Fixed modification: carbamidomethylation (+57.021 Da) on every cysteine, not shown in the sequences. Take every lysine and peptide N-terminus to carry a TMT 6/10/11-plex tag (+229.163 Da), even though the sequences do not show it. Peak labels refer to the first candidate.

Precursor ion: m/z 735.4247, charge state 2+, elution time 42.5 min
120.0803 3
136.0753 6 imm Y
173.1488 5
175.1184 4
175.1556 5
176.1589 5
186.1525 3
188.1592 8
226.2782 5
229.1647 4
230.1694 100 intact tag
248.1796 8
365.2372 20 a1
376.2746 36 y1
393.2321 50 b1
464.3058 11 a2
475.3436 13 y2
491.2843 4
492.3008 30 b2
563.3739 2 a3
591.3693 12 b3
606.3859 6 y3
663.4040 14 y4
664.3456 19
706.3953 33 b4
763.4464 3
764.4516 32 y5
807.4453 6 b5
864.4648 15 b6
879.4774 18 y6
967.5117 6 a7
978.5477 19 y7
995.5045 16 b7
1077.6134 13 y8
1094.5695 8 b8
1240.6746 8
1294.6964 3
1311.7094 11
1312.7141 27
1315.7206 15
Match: YVVDTGMVK [0.99]
Mods: only the fixed ones
Formula: C61[13C]8H114N12[15N]2O18S
Calculated monoisotopic mass: 1468.8365 Da
Mass error: -1.1 ppm
Explained intensity: 77%
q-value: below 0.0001
Protein: ATP-dependent RNA helicase DHX33 (DHX33, Q9H6R0)
Protein's organism: Homo sapiens
Order not shown by the fragments: none

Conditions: Source species: Homo sapiens. Sample conditions: strain: SaOS-2; material: osteosarcoma cells; tmt mix: MST4 overexpression and empty vector control, three replicates each. Peptides were generated by digestion with trypsin. Fragmentation was carried out by HCD, with Orbitrap Fusion as the instrument.